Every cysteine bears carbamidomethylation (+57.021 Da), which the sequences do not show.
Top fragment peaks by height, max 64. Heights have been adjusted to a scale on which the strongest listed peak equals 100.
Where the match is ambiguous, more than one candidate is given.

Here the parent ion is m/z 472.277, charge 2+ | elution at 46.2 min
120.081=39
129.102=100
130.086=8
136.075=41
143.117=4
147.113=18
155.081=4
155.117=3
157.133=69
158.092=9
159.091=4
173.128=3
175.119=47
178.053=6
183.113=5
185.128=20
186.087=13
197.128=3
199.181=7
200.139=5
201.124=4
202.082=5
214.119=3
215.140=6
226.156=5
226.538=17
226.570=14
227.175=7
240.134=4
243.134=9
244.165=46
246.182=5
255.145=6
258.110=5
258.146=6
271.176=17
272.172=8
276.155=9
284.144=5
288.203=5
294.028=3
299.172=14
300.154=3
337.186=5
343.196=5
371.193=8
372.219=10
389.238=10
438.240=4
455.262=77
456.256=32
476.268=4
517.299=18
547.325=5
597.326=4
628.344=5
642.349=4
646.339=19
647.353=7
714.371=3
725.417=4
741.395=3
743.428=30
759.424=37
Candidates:
#1 AILEGALEK: good
Modifications: none
Chemical formula: C42H74N10O14
Calculated mass: 942.5386 Da
Bond coverage: 6 of 8
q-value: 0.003
From protein: Fructose-1,6-bisphosphate aldolase, class II (Ferpe_0489, H9UAT4)
Measured neutral mass: 942.539 Da
Residues the ladder does not order: A1-I2, G5-A6
Ions assigned: y1-18 (129.10) | y1-17 (130.09) | y1 (147.11) | a2 (157.13) | b2 (185.13) | int. EGA (258.11) | y2-18 (258.15) | y2 (276.16) | int. LEG (300.15) | int. LEGA (371.19) | y3 (389.24) | y5 (517.30) | y6 (646.34) | y7 (759.42)

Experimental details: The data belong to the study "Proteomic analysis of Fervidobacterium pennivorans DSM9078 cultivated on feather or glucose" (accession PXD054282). The analysed material came from Fervidobacterium pennivorans DSM 9078. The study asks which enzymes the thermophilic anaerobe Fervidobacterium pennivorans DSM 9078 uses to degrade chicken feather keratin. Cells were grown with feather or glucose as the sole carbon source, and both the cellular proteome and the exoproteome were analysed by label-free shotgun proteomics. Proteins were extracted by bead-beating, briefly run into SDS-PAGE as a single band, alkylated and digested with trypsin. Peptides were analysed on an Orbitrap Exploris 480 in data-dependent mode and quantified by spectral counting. Proteins were digested with trypsin. Recorded on Orbitrap Exploris 480.